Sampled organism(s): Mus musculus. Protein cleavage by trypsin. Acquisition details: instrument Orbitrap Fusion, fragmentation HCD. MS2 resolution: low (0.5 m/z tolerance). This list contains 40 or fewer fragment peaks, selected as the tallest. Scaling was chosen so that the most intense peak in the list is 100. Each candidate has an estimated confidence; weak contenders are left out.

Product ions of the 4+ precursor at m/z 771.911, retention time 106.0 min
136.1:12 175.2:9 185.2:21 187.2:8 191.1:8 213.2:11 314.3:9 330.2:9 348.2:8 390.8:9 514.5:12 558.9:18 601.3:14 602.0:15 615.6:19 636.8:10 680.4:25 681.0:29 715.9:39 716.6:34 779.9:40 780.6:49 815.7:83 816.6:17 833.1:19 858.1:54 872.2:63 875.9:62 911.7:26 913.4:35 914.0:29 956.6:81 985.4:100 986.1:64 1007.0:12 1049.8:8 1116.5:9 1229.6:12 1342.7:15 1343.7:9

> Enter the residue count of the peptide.
Residues: 27.

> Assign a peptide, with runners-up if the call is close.
MSELEQLRELLLAQASALQNAESDRLR (0.99)

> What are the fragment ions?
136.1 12 unassigned
175.2 9 y1
185.2 21 unassigned
187.2 8 unassigned
191.1 8 a2
213.2 11 unassigned
314.3 9 unassigned
330.2 9 b3-18
348.2 8 b3
390.8 9 unassigned
514.5 12 unassigned
558.9 18 b9^2+
601.3 14 y10^2+
602.0 15 unassigned
615.6 19 b10^2+
636.8 10 y11^2+
680.4 25 y12^2+
681.0 29 unassigned
715.9 39 y13^2+
716.6 34 unassigned
779.9 40 y14^2+
780.6 49 unassigned
815.7 83 y15^2+
816.6 17 unassigned
833.1 19 unassigned
858.1 54 unassigned
872.2 63 y16^2+
875.9 62 y23^3+
911.7 26 unassigned
913.4 35 y24^3+
914.0 29 unassigned
956.6 81 y25^3+
985.4 100 y18^2+ or y26^3+
986.1 64 unassigned
1007.0 12 unassigned
1049.8 8 y19^2+
1116.5 9 b9
1229.6 12 b10
1342.7 15 b11
1343.7 9 b11 13C

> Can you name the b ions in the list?
b3, b9, b10 and b11.

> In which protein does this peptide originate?
Centromere-associated protein E (Cenpe, Q6RT24), residues 1448 to 1474.

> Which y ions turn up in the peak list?
y1, y10, y11, y12, y13, y14, y15, y16, y19, y23, y24 and y25.

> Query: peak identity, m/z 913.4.
m/z 913.4 = y24^3+; the last 24 residues (LEQLRELLLAQASALQNAESDRLR), charge 3+.